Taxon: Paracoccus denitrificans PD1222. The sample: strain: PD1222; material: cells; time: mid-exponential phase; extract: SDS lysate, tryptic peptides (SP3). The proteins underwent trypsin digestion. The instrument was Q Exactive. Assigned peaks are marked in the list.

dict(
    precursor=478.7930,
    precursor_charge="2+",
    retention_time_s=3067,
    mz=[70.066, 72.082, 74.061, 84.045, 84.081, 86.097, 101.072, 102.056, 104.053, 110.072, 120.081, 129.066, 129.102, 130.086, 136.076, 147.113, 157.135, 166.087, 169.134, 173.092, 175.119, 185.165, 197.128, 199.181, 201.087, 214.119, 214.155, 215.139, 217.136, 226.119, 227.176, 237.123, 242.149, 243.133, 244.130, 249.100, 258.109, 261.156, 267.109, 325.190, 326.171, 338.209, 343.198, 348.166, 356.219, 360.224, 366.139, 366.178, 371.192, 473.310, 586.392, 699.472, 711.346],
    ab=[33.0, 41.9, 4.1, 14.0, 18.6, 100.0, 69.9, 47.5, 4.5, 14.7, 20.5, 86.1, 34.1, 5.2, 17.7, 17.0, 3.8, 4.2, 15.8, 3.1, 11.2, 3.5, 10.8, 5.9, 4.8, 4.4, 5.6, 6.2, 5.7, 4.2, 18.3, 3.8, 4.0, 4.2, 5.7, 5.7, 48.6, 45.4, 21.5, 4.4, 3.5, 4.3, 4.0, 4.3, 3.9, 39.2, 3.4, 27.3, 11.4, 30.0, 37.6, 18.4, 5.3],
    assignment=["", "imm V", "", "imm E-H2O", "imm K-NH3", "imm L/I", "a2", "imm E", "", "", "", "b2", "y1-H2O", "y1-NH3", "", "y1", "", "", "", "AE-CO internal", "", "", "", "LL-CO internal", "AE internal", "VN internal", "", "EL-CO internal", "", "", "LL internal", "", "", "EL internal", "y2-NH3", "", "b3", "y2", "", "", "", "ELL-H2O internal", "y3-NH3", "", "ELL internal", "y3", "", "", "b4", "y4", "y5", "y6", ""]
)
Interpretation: GAELLIVNK, probability 99%
Modifications: none
Calculated mass: 955.5702 Da
Mass error: +1.3 ppm
Backbone bonds with an ion: 7 of 8
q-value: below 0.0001
From protein: DUF2478 domain-containing protein (Pden_2557, A1B550)
Protein positions: 97-105
Organism: Paracoccus denitrificans
Measured neutral mass: 955.571 Da